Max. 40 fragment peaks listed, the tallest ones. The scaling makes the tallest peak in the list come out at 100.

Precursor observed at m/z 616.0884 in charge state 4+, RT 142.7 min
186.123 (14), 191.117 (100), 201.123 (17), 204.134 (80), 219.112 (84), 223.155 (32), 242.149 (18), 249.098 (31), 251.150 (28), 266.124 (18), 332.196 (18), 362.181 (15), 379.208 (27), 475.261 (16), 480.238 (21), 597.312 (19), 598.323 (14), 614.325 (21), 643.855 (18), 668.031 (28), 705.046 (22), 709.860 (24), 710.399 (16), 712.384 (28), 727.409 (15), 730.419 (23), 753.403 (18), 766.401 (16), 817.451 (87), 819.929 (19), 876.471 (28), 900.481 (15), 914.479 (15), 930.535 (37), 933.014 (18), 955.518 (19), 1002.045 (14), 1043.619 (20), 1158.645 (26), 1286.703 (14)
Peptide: AFLQHILSQHQDLLSAIRADGK (99%)
Modifications: none
Formula: C109H177N33O32
Precursor error: +0.3 ppm
Explained intensity: 82%
Cleavages seen: 14 of 21
From protein: ATP synthase subunit alpha (ATP5F1A, A0A671TPX6)
Organism: Sparus aurata
Annotated peaks:
m/z 204.13: y_2
m/z 730.42: y_7
m/z 817.45: y_8
m/z 930.54: y_9
m/z 1043.62: y_10
m/z 1158.65: y_11
m/z 1286.70: y_12
m/z 643.86: y_12++
m/z 712.38: y_13++
m/z 475.26: y_13+++
m/z 819.93: y_15++
m/z 876.47: y_16++
m/z 933.01: y_17++
m/z 668.03: y_18+++
m/z 219.11: b_2
m/z 332.20: b_3
m/z 597.31: b_5
m/z 710.40: b_6
m/z 709.86: b_12++
m/z 766.40: b_13++
m/z 753.40: b_20+++
m/z 186.12: y_2-H2O
m/z 191.12: a_2
m/z 201.12: internal-LS
m/z 223.16: internal-HI-CO
m/z 242.15: internal-LQ
m/z 251.15: internal-HI
m/z 266.12: internal-QH
m/z 379.21: internal-LQH

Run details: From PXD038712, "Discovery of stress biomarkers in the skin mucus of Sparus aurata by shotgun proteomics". The sample analysed here came from Sparus aurata. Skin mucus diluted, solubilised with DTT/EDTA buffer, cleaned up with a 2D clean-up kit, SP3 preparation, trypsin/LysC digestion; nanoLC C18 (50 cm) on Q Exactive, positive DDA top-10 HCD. Sample details: material: skin mucus; treatment: hypoxia. Protease for the digest: trypsin. MS/MS acquired on Q Exactive.